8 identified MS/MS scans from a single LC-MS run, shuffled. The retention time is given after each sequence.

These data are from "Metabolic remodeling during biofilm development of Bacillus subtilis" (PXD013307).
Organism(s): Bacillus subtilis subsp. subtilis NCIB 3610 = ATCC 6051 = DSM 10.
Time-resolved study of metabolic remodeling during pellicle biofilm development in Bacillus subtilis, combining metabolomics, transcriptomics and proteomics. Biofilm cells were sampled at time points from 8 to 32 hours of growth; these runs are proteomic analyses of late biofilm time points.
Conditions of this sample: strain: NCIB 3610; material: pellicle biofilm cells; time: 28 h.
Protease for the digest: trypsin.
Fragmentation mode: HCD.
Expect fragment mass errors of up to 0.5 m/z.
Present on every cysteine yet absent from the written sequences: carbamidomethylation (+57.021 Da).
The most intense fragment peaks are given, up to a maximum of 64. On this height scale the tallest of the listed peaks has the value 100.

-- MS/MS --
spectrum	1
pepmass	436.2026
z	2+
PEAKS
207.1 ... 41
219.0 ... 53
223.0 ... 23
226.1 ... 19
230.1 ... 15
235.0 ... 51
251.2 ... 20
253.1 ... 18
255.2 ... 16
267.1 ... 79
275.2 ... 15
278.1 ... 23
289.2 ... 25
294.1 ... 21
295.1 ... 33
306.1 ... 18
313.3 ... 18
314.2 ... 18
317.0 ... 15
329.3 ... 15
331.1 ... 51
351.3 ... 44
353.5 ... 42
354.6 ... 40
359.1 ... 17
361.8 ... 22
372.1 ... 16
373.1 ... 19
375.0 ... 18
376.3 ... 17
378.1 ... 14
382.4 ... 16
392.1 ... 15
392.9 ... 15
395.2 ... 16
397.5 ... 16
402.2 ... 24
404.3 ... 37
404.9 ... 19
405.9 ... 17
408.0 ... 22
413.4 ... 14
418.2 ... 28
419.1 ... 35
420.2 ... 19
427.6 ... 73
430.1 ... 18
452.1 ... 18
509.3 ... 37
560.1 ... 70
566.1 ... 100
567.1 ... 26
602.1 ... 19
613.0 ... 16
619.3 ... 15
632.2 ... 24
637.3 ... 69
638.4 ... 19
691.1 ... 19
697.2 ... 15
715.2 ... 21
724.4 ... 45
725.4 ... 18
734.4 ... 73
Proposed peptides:
1) M(+15.99)SAGGTGFK	99%
Marked peaks:
a2: 207.1
b2: 235.0
a3: 278.1
y2: 294.1
b3: 306.1
y3: 351.3
b5-H2O: 402.2
precursor-H2O^2: 427.6
y4: 452.1
y5: 509.3
y6: 566.1
y6 M+1: 567.1
y7: 637.3
y7 M+1: 638.4
y8: 724.4
Recorded at 17.8 min

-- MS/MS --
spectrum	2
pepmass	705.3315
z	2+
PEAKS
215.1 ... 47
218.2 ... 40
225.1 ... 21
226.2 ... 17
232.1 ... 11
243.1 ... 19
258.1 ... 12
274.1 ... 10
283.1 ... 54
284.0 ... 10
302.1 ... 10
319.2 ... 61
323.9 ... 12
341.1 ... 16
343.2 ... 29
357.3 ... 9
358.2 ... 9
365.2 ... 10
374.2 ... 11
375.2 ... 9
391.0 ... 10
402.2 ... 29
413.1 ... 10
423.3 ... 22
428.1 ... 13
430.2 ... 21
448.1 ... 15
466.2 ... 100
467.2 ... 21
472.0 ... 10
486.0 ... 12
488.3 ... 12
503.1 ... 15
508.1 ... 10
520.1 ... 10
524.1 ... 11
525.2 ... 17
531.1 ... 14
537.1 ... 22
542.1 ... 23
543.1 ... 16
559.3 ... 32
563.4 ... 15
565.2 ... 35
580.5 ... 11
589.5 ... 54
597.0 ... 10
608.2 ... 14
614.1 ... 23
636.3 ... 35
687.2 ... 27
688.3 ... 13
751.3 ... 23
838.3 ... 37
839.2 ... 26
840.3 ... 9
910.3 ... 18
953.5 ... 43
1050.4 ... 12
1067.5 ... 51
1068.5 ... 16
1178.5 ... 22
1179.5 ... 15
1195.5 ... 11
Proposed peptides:
1) DVQNDSDAVFTAK	99%
Marked peaks:
b2: 215.1
y2: 218.2
y3-NH3: 302.1
y3: 319.2
b3: 343.2
y4: 466.2
y4 M+1: 467.2
y5: 565.2
y6: 636.3
y7: 751.3
y8: 838.3
y9: 953.5
y10: 1067.5
y10 M+1: 1068.5
y11-NH3: 1178.5
y11-NH3 M+1: 1179.5
y11: 1195.5
Recorded at 29.6 min

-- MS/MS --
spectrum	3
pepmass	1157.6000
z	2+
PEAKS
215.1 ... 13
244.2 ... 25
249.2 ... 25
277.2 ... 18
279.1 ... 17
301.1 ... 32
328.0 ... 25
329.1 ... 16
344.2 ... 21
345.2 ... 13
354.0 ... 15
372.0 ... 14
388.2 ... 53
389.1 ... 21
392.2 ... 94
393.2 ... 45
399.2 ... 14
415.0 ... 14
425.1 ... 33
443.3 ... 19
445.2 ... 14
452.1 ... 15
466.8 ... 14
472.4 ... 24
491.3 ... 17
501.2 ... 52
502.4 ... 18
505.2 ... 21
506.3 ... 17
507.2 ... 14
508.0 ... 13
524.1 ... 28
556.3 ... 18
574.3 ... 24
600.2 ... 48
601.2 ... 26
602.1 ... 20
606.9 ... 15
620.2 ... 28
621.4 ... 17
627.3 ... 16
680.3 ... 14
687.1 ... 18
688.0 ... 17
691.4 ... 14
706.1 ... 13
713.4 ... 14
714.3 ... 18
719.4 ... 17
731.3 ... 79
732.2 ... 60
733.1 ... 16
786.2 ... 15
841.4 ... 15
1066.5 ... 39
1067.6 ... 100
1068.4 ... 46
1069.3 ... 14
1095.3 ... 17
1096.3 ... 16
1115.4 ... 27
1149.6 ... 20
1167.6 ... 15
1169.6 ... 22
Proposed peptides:
1) LYDIDVANENTPQQIVISGPK	99%
Marked peaks:
y2: 244.2
b2: 277.2
y3: 301.1
y4: 388.2
b3: 392.2
y5: 501.2
y5 M+1: 502.4
b4: 505.2
y6: 600.2
b5: 620.2
y7: 713.4
b6: 719.4
y8: 841.4
y10: 1066.5
y11: 1167.6
Recorded at 46.2 min

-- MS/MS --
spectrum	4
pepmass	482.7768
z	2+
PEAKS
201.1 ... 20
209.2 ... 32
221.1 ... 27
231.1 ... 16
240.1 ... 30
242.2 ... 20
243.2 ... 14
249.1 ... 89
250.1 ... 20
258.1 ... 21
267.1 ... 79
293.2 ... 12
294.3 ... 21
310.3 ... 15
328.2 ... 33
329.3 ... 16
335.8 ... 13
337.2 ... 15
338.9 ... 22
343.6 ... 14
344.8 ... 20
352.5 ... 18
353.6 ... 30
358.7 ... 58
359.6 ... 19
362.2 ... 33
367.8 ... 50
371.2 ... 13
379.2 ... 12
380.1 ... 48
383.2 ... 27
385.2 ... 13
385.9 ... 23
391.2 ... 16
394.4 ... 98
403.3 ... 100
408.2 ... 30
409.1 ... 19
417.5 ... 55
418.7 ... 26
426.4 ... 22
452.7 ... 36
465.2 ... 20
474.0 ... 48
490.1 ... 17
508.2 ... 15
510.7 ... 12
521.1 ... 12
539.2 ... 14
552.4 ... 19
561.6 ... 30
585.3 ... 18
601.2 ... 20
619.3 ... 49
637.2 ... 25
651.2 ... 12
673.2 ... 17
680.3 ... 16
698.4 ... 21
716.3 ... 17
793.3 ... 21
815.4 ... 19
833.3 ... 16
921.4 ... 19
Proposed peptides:
1) EHIKEPVI	99%
Marked peaks:
y2: 231.1
b2-H2O: 249.1
b2: 267.1
y5^2: 293.2
y3: 328.2
b3-H2O: 362.2
b6^2: 367.8
b3: 380.1
precursor-H2O^2: 474.0
b4: 508.2
y5: 585.3
b5-H2O: 619.3
b5: 637.2
y6: 698.4
b6-H2O: 716.3
b7-H2O: 815.4
b7: 833.3
Recorded at 27.4 min

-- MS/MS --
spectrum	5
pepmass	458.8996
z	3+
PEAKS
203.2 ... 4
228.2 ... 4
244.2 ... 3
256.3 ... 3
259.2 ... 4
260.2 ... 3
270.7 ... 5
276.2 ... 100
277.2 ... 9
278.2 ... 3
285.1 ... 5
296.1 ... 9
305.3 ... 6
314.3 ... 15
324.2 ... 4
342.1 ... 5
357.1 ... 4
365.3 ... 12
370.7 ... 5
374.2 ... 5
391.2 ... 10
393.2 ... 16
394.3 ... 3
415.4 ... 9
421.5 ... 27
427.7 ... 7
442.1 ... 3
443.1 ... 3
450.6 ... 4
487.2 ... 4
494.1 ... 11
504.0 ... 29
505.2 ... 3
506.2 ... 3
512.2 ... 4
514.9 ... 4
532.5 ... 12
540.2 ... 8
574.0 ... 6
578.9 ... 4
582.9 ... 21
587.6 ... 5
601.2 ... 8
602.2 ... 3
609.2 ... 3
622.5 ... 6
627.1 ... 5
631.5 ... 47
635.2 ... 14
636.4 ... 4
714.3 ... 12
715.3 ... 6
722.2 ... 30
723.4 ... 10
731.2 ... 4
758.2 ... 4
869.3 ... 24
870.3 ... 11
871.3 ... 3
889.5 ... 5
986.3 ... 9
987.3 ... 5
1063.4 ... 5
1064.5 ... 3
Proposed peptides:
1) IPTGHFSMLDTR	99%
Marked peaks:
y2: 276.2
b7^2: 370.7
y3: 391.2
y11^3: 421.5
y4-NH3: 487.2
y8^2 or y4: 504.0
y9^2: 532.5
y10^2: 582.9
b11^2: 601.2
y11^2: 631.5
y5: 635.2
y5 M+1: 636.4
y6: 722.2
y6 M+1: 723.4
y7: 869.3
y7 M+1: 870.3
y9: 1063.4
y9 M+1: 1064.5
Recorded at 35.4 min

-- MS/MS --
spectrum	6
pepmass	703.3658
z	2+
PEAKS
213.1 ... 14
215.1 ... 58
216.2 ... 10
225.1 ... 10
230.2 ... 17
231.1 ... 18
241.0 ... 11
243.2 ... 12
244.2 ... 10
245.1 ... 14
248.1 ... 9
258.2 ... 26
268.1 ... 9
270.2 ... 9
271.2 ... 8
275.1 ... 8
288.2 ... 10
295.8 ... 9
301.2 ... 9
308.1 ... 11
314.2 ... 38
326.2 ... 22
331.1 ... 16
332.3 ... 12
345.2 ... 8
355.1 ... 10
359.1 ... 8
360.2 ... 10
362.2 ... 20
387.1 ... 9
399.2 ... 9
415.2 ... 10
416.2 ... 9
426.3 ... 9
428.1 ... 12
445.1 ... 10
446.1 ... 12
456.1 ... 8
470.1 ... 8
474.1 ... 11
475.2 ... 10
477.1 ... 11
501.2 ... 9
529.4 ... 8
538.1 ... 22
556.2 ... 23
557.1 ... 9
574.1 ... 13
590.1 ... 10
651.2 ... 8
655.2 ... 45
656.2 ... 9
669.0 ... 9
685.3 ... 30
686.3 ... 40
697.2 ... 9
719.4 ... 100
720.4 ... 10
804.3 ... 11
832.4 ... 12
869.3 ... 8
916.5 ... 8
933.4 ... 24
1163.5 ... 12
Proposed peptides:
1) EITETIPM(+15.99)ISQK	99%
Marked peaks:
a2: 215.1
b2-H2O: 225.1
b2: 243.2
y2: 275.1
y3-NH3: 345.2
y6^2: 360.2
y3: 362.2
a4: 445.1
y4: 475.2
b5-H2O: 556.2
b5-H2O M+1: 557.1
b5: 574.1
y6: 719.4
y6 M+1: 720.4
y7: 832.4
y8-NH3: 916.5
y8: 933.4
y10: 1163.5
Recorded at 35.2 min

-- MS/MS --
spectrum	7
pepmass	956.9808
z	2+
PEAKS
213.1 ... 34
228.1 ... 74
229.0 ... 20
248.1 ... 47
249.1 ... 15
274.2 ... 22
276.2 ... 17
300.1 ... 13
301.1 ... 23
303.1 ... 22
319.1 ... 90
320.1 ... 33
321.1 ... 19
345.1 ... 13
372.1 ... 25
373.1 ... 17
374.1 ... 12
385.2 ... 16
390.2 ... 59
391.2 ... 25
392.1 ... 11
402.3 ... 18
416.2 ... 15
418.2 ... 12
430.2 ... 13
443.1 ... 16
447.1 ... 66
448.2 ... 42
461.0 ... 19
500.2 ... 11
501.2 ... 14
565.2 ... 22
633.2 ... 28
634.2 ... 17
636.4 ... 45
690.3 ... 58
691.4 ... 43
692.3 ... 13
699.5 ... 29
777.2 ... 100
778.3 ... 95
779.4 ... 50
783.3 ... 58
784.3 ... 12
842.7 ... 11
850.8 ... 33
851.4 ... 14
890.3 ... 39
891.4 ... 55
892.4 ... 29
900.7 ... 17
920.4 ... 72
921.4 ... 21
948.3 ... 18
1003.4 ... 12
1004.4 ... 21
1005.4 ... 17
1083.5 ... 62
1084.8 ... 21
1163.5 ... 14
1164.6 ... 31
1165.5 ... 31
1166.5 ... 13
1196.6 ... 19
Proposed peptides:
1) LVSTDNSLYHFAYQVR	99%
Marked peaks:
b2: 213.1
y2: 274.2
b3: 300.1
y3-NH3: 385.2
y3: 402.3
y4: 565.2
y5: 636.4
y11^2: 699.5
y6: 783.3
y6 M+1: 784.3
y14^2: 850.8
y15^2: 900.7
y7: 920.4
y7 M+1: 921.4
y8: 1083.5
y9: 1196.6
Recorded at 41.6 min

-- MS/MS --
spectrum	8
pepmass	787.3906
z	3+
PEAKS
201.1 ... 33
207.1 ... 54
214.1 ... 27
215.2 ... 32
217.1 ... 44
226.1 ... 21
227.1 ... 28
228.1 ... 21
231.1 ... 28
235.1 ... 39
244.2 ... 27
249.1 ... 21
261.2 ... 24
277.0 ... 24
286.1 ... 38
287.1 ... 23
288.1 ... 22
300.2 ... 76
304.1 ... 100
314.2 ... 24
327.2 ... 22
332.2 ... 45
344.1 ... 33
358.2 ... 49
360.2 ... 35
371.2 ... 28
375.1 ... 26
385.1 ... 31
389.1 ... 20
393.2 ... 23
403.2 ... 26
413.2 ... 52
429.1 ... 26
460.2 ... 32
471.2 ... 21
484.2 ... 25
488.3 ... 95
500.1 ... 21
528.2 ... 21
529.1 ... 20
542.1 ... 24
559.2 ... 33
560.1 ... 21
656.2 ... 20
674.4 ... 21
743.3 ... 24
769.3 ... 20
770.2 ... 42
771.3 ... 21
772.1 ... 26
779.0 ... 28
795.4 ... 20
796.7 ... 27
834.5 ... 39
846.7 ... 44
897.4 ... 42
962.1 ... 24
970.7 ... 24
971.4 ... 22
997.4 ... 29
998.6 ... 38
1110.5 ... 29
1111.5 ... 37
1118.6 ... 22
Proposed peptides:
1) FSSVFTGTEFFLSDHVVQGQK	99%
Marked peaks:
a2: 207.1
b2: 235.1
b3-H2O: 304.1
y3-H2O: 314.2
y3: 332.2
a4: 393.2
b4-H2O: 403.2
y4: 460.2
y5: 559.2
y7: 795.4
y15^2: 846.7
y16^2: 897.4
y17^2: 970.7
y9: 997.4
y10: 1110.5
Recorded at 53.8 min